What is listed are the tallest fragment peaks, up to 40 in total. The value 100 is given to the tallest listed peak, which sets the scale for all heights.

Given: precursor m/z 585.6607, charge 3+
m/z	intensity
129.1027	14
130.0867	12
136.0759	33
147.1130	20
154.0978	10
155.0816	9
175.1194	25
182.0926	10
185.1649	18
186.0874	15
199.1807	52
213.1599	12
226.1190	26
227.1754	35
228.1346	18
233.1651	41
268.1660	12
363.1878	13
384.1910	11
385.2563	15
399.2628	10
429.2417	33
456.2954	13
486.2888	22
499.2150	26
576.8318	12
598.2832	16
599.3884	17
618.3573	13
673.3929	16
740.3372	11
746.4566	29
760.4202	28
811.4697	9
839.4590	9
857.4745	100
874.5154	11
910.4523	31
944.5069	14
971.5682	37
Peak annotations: 147.1130 is y1 | 673.3929 is y6 | 760.4202 is y7 | 857.4745 is y8 | 429.2417 is y8++ | 944.5069 is y9 | 227.1754 is b2 | 399.2628 is b4 | 811.4697 is b9 | 129.1027 is y1-H2O | 130.0867 is y1-NH3 | 839.4590 is y8-H2O | 199.1807 is a2 | 228.1346 is internal LGG | 384.1910 is internal PSAQ | 499.2150 is internal PSAQD | 598.2832 is internal PSAQDV
Best hit: LLATLGGNASPSAQDVLK
Confidence: 90%
PTMs: none
Monoisotopic mass: 1753.9574 Da
Precursor mass error: +1.6 ppm
Matched intensity: 49%
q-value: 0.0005
Observed mass: 1753.960 Da
Termini: one end was not made by the enzyme
Order not fixed by the main ion series: A3-T4, L5-A9, A13-L17

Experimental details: Enzyme: trypsin. Method used for fragmentation: HCD.